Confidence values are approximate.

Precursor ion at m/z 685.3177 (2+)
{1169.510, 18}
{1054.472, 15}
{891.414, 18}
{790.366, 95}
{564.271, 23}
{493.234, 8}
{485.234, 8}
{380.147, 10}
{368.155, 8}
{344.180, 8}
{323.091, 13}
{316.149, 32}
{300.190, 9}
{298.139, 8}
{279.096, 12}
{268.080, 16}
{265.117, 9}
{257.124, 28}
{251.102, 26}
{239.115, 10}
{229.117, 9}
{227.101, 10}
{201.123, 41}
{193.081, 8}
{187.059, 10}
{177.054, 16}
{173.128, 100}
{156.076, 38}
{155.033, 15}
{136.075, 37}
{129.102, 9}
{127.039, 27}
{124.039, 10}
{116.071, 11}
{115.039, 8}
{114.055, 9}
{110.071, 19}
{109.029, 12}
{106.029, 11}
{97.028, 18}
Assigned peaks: y5+ 493.234 | y6+ 564.271 | y8+ 790.366 | y9+ 891.414 | y10+ 1054.472 | y11+ 1169.510 | b2+ 201.123 | b3+ 316.149 | b3-H2O+ 298.139 | a2+ 173.128 | int. PE 227.101 | int. ID 229.117 | int. DY-CO 251.102 | int. YT 265.117 | int. DY 279.096 | int. DYT 380.147 | imm(Y) 136.075
Possible identities:
1. SIDYTPEASSGSR [0.99]
Molecular formula: C56H88N16O24 | Monoisotopic mass: 1368.6157 Da | Explained intensity: 60% | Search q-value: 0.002 | Taxon: Aspergillus niger | Specificity: one end was not made by the enzyme

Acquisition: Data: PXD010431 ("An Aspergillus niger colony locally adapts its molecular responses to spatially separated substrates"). Organism: Aspergillus niger. Sample conditions: extract: tryptic peptides. Proteins were digested with trypsin. Run on Q Exactive.